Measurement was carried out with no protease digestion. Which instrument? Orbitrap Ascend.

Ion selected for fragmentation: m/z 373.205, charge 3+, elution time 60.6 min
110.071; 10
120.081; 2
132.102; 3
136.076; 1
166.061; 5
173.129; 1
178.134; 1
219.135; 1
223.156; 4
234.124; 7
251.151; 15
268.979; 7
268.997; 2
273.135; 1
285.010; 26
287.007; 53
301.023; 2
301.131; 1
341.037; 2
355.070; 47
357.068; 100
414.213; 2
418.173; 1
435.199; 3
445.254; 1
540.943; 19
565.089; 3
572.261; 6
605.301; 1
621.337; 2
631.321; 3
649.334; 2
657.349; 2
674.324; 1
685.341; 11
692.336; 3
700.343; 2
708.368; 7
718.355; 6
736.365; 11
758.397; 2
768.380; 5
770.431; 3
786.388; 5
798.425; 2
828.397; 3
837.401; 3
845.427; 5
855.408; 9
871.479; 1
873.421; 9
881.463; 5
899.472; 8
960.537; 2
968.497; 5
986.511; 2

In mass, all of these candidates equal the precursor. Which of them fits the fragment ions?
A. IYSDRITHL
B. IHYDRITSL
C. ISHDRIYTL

B fits best.

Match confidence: near certain, 99%
Fragment annotation: y1 = 132.102, y2 = 219.135, b2 = 251.151, b3 = 414.213, b5 = 685.341, b6 = 798.425, b7 = 899.472, b8 = 986.511, b7-18 = 881.463, b8-18 = 968.497, a2 = 223.156, a5 = 657.349, a6 = 770.431, a7 = 871.479, H immonium = 110.071, Y immonium = 136.076